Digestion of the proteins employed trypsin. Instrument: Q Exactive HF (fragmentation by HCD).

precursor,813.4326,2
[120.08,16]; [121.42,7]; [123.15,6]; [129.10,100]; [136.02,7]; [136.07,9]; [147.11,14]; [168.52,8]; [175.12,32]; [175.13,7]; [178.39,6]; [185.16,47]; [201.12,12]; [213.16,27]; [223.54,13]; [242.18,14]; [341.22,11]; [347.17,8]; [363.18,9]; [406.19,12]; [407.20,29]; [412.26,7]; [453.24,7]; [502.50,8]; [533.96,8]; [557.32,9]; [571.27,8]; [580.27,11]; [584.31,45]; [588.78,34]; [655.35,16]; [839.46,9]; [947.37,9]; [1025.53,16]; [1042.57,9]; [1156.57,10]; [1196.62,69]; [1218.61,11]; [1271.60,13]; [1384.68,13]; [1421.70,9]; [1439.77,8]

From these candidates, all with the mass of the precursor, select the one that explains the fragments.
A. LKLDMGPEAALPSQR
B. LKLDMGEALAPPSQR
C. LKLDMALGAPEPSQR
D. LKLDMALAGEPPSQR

Choose B, LKLDMGEALAPPSQR.

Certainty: 0.99
Annotated peaks: 175.12 = y1 +R, 584.31 = y5, 655.35 = y6 +A, 839.46 = y8 +AL, 1025.53 = y10 +GE, 1156.57 = y11 +M, 1271.60 = y12 +D, 1384.68 = y13 +L, 242.18 = b2 +LK, 1042.57 = b10